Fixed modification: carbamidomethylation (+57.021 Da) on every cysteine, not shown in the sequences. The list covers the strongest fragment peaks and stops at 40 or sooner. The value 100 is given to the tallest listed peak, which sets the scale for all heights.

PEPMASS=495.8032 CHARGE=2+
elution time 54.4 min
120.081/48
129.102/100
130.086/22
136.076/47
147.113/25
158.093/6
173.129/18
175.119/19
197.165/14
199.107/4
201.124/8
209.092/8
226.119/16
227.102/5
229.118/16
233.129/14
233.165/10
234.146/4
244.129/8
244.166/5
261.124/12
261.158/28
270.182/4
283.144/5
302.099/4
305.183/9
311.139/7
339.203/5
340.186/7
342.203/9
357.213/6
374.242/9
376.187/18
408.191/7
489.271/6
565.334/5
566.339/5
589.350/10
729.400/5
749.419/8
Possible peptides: {"KIDLFLNK": "very high, 99%"}
Molecular formula: C47H79N11O12
Calculated monoisotopic mass: 989.5910 Da
Precursor mass error: +0.9 ppm
Matched intensity: 53%
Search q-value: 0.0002
Measured neutral mass: 989.592 Da
Order not fixed by the main ion series: K1-I2, L4-F5
Peaks accounted for:
y1-H2O 129.102
immonium F 120.081
y2 261.158
y1 147.113
y1-NH3 130.086
internal-DLF 376.187
y3 374.242
internal-IDL 342.203
y6 749.419
y2-NH3 244.129
b3-NH3 340.186
b3 357.213
internal-IDLF 489.271
b3-H2O 339.203

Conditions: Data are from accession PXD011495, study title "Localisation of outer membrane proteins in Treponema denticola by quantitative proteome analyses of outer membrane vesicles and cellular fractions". The sample was sourced from Treponema denticola ATCC 35405. Sample details: strain: ATCC 35405. The protease used was trypsin. Note that the instrument was Q Exactive.